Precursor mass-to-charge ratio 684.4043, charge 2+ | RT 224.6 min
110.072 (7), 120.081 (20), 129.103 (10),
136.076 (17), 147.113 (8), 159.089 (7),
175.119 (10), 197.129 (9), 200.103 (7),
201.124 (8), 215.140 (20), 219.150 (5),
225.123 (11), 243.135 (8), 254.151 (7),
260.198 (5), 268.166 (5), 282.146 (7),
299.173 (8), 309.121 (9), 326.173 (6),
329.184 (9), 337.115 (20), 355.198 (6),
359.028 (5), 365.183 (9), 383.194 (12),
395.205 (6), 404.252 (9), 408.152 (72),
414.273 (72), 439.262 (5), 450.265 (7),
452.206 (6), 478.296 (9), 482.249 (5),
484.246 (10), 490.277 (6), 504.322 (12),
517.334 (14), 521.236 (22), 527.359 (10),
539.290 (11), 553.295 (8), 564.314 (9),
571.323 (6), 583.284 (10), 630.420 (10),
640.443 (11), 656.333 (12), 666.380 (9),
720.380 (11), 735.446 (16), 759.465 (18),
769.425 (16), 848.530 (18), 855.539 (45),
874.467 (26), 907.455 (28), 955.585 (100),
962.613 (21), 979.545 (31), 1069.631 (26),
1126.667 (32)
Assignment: QAVNPVELIGSLK
Assignment confidence: highly likely
PTMs: none
Elemental formula: C61H106N16O19
Theoretical neutral mass: 1366.7820 Da
Bond coverage: 9 of 12
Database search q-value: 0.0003
Protein's organism: Toxoplasma gondii
Order not fixed by the main ion series: Q1-A2, P5-V6, G10-S11
Peak assignments:
110.072 (7) [none], 120.081 (20) [none], 129.103 (10) [y1-H2O],
136.076 (17) [none], 147.113 (8) [y1], 159.089 (7) [none],
175.119 (10) [none], 197.129 (9) [none], 200.103 (7) [b2],
201.124 (8) [none], 215.140 (20) [none], 219.150 (5) [none],
225.123 (11) [none], 243.135 (8) [none], 254.151 (7) [none],
260.198 (5) [y2], 268.166 (5) [none], 282.146 (7) [b3-NH3],
299.173 (8) [b3], 309.121 (9) [none], 326.173 (6) [int PVE],
329.184 (9) [none], 337.115 (20) [none], 355.198 (6) [none],
359.028 (5) [none], 365.183 (9) [none], 383.194 (12) [none],
395.205 (6) [b4-H2O], 404.252 (9) [y4], 408.152 (72) [none],
414.273 (72) [none], 439.262 (5) [none], 450.265 (7) [none],
452.206 (6) [none], 478.296 (9) [y9^2], 482.249 (5) [none],
484.246 (10) [none], 490.277 (6) [none], 504.322 (12) [none],
517.334 (14) [y5], 521.236 (22) [none], 527.359 (10) [none],
539.290 (11) [none], 553.295 (8) [none], 564.314 (9) [none],
571.323 (6) [none], 583.284 (10) [none], 630.420 (10) [y6],
640.443 (11) [none], 656.333 (12) [none], 666.380 (9) [none],
720.380 (11) [none], 735.446 (16) [none], 759.465 (18) [y7],
769.425 (16) [none], 848.530 (18) [none], 855.539 (45) [none],
874.467 (26) [none], 907.455 (28) [none], 955.585 (100) [y9],
962.613 (21) [none], 979.545 (31) [none], 1069.631 (26) [y10],
1126.667 (32) [none]

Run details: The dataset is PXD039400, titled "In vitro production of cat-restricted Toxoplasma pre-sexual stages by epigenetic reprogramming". The study covers Homo sapiens and Toxoplasma gondii RH. Recorded for this sample: strain: RH AP2XII-1 mAID / AP2XI-2 mAID; material: infected human foreskin fibroblast cells; genotype: AP2XII-1 and AP2XI-2 conditional double knockdown (auxin-inducible degron); treatment: indole-3-acetic acid (AP2 depletion); time: 48 h; medium: DMEM with 10% fetal bovine serum. Proteins were cut into peptides with trypsin. Instrument of acquisition: Q Exactive HF.